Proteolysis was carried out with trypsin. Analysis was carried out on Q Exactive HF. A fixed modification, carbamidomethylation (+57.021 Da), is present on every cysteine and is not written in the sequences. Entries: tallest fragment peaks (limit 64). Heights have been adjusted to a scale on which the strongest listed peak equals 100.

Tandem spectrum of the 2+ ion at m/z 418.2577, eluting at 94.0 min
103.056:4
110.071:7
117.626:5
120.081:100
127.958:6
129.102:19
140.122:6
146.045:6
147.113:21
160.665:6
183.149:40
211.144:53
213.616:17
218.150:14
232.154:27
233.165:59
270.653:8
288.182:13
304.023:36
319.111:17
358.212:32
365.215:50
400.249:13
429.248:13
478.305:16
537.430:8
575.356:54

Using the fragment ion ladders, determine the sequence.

At charge 2+, a precursor m/z of 418.2577 gives a neutral mass of 834.501 Da.

y ladder as read from the C-terminus, with water plus a proton (19.018) as the base:
y1 147.113: +128.095 = K
y2 218.150: +71.037 = A
y3 365.215: +147.065 = F
y4 478.305: +113.090 = L/I
y5 575.356: +97.051 = P
Step from the final y ion to the whole peptide (MH+): 260.15 = a gap (could be F + L/I, in either order)

What the steps support is [gap 260.15]PLFAK; they leave the rest open. I and L are not distinguished.

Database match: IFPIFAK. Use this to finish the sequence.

The gap of 260.15 is IF, calculated 260.152.
Total: 834.500 Da calculated, 834.501 Da from the precursor.

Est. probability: 0.99
Ion assignments: 120.08 -> imm F, 129.10 -> y1-H2O, 147.11 -> y1, 183.15 -> int(PI-CO), 211.14 -> int(PI), 218.15 -> y2, 233.17 -> a2, 288.18 -> y5 2+, 358.21 -> b3, 365.22 -> y3, 429.25 -> int(PIFA), 478.31 -> y4, 575.36 -> y5